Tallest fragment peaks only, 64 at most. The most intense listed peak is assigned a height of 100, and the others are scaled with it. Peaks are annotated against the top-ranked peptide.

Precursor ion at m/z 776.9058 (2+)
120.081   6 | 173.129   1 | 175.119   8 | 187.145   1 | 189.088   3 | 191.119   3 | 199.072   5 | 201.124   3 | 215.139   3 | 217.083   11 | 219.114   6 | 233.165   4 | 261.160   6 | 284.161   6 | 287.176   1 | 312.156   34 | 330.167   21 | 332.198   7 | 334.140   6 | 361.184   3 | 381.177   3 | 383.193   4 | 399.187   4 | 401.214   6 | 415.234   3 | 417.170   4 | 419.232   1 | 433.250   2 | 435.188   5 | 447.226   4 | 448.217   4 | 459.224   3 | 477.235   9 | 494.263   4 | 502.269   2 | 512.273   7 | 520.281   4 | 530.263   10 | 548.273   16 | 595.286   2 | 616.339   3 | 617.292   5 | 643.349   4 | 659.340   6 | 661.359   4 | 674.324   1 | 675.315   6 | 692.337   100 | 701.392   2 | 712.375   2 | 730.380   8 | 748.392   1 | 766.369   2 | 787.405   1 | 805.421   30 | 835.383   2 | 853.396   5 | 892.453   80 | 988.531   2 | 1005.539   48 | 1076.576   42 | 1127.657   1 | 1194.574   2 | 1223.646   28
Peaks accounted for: 175.119 -> y1 +R, 361.184 -> y3 +GE, 448.217 -> y4 +S, 595.286 -> y5 +F, 692.337 -> y6 +P, 805.421 -> y7 +L, 892.453 -> y8 +S, 1005.539 -> y9 +L, 1076.576 -> y10 +A, 1223.646 -> y11 +F, 217.083 -> b2 +DT, 330.167 -> b3 +I, 477.235 -> b4 +F, 548.273 -> b5 +A, 661.359 -> b6 +L, 748.392 -> b7 +S, 674.324 -> y6-H2O, 675.315 -> y6-NH3, 787.405 -> y7-H2O, 494.263 -> y9-H2O 2+, 199.072 -> b2-H2O, 312.156 -> b3-H2O, 459.224 -> b4-H2O, 530.263 -> b5-H2O, 643.349 -> b6-H2O, 730.380 -> b7-H2O, 189.088 -> a2, 520.281 -> a5, 173.129 -> internal-LS-CO, 187.145 -> internal-TI-CO, 191.119 -> internal-FA-CO, 201.124 -> internal-LS, 215.139 -> internal-TI, 219.114 -> internal-FA, 233.165 -> internal-IF-CO, 261.160 -> internal-IF, 332.198 -> internal-IFA, 419.232 -> internal-FALS, 120.081 -> imm. F
Candidates:
  DTIFALSLPFSGER (prob. 99%)
Mods: none
Chemical formula: C71H109N17O22
Precursor mass error: +2.4 ppm
Bond coverage: 11 of 13
From protein: Semaphorin-4F (SEMA4F, O95754)
Residues: 83-96
Protein's organism: Homo sapiens
Order taken from the database: D1-T2, G12-E13

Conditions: Sampled organism(s): Homo sapiens. Protease for the digest: trypsin. Fragmentation method: HCD.